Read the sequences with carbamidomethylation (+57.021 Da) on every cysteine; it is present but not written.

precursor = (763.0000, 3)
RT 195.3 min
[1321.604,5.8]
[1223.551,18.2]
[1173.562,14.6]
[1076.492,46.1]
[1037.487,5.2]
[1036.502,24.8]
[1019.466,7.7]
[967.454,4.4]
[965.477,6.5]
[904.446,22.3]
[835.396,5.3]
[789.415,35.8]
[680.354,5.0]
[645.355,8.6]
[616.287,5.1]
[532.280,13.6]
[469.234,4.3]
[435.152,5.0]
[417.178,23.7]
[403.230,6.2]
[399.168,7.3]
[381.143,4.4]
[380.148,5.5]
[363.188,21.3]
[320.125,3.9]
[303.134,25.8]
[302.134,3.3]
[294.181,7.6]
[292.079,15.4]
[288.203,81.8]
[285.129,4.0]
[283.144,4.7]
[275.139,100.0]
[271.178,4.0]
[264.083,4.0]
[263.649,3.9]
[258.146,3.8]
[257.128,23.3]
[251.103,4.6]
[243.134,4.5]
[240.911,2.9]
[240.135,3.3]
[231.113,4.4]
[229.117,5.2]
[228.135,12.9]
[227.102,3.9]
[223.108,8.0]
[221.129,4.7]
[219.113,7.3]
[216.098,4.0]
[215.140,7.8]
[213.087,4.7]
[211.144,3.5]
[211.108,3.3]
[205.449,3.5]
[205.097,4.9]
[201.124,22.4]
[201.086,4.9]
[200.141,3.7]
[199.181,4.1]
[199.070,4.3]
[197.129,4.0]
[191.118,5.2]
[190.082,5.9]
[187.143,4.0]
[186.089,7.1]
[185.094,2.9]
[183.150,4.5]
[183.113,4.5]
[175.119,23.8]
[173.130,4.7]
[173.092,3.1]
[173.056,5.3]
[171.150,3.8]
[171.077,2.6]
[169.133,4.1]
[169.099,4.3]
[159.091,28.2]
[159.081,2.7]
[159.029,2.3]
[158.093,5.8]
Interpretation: MCINTEWGAFGDDGSLEDIR picked at isotope +1
Chance of being right: 0.90
Theoretical neutral mass: 2284.9729 Da
Backbone bonds with an ion: 11 of 19
Protein: Hexokinase-1 (HK1, P19367)
Taxon: Homo sapiens
Observed mass: 2285.978 Da (M+1 peak)
Order not fixed by the main ion series: M1-C2, I3-A9, G14-S15
Peak labels: y(2)+ at 288.20, y(10)+ at 1076.49, y(7)+ at 789.42, W immonium at 159.09, y(1)+ at 175.12, internal TEW at 417.18, y(8)+ at 904.45, y(11)+ at 1223.55, b(2)+ at 292.08, y(4)+ at 532.28, y(5)+ at 645.36, y(9)+ at 1019.47, internal TEW-H2O at 399.17, y(3)+ at 403.23, y(1)-NH3+ at 158.09, internal FGDD at 435.15, a(2)+ at 264.08, y(2)-NH3+ at 271.18, internal FGD at 320.13, internal GSL at 258.15, internal GSL-H2O at 240.14

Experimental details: Sample: Homo sapiens. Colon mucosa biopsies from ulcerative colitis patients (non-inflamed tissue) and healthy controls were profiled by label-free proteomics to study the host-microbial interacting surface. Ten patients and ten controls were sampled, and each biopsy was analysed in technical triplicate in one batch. The protease used was trypsin. Which fragmentation method? HCD.